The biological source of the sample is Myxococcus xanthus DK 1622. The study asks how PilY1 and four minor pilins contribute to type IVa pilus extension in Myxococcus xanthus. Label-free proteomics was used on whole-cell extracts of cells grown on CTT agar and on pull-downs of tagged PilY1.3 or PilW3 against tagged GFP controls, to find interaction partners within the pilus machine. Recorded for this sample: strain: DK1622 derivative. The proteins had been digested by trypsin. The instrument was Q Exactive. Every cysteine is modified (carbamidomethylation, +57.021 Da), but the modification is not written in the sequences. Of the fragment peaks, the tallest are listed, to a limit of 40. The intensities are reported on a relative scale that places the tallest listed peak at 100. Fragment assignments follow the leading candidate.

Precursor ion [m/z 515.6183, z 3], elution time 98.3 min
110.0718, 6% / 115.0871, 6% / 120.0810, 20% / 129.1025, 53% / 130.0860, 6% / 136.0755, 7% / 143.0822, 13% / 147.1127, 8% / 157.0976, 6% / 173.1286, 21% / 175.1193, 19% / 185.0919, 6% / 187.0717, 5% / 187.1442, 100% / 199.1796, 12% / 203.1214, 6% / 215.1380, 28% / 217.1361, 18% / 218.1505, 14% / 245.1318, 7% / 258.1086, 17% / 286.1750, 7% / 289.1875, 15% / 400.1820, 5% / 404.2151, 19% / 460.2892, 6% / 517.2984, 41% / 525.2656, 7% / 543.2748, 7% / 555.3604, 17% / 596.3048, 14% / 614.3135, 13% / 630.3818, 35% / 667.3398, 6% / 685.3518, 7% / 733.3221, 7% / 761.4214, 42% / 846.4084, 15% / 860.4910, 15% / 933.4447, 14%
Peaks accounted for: y(1) at 147.1127; y(2) at 218.1505; y(3) at 289.1875; y(4) at 404.2151; y(5) at 517.2984; y(6) at 630.3818; y(7) at 761.4214; y(8) at 860.4910; b(2) at 215.1380; b(3) at 286.1750; b(6) at 543.2748; b(7) at 614.3135; b(8) at 685.3518; y(1)-H2O at 129.1025; y(1)-NH3 at 130.0860; b(6)-H2O at 525.2656; b(7)-H2O at 596.3048; b(8)-H2O at 667.3398; a(2) at 187.1442; internal AA-CO at 115.0871; internal AA at 143.0822; internal AD at 187.0717; internal ML-CO at 217.1361; internal ML at 245.1318; internal AAD at 258.1086
Best hit: TLAAADAAVMLIDAAK
Probability correct: 99%
Mods: none; Chemical formula: C67H117N17O22S; Monoisotopic mass: 1543.8280 Da; Error: +3.3 ppm; Bond coverage: 12 of 15; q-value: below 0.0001; Protein match: Peptide chain release factor 3 (prfC, Q1CZP6); Protein positions: 101-116; Precursor neutral mass: 1543.833 Da; Residues the ladder does not order: T1-L2, A4-D6